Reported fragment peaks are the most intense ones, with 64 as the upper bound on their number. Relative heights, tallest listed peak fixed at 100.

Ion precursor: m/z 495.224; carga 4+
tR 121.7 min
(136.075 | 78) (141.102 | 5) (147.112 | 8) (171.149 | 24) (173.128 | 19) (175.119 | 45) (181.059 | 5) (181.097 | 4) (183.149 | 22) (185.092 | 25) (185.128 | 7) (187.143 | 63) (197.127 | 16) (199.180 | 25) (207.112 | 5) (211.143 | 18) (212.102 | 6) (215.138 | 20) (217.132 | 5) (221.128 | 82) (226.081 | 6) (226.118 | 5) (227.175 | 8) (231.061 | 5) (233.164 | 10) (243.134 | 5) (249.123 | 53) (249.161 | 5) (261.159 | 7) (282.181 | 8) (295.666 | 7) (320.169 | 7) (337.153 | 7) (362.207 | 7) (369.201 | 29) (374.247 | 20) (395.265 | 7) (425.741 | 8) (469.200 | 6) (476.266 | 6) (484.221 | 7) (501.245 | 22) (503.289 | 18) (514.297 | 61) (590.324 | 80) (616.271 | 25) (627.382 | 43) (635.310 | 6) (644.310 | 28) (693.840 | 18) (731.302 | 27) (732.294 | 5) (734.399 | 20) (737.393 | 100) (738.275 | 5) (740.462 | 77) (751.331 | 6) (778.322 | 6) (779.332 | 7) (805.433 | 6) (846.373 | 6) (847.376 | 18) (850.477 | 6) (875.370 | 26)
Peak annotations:
175.119: y1 +R
374.247: y3 +AK
503.289: y4 +E
590.324: y5 +S
295.666: y5²⁺
737.393: y6 +F
369.201: y6²⁺
850.477: y7 +L
425.741: y7²⁺
476.266: y8²⁺ +T
226.081: b2-H2O
501.245: b4-H2O
616.271: b5-H2O
731.302: b6-H2O
362.207: int. TLF
Peptide call: ENKFDDC(+45.99)ETLFSEAKR (90%)
Mods: methylthio (MMTS) blocking on C7; Chemical formula: C83H128N22O30S2; Calculated mass: 1976.8608 Da; Bond coverage: 7 of 15; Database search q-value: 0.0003; Taxon: Saccharomyces cerevisiae; Neutral mass: 1976.867 Da; Order not shown by the fragments: E1-E8, A14-K15

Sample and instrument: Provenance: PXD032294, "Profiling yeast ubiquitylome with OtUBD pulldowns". The sample was sourced from Saccharomyces cerevisiae. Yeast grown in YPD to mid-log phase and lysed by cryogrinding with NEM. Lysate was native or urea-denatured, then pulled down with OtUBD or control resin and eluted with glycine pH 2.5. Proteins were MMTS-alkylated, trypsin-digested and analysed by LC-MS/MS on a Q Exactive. The sample: material: whole cell lysate, affinity pulldown eluate; medium: YPD; time: mid-exponential phase. Digestion: trypsin. Acquired on Q Exactive.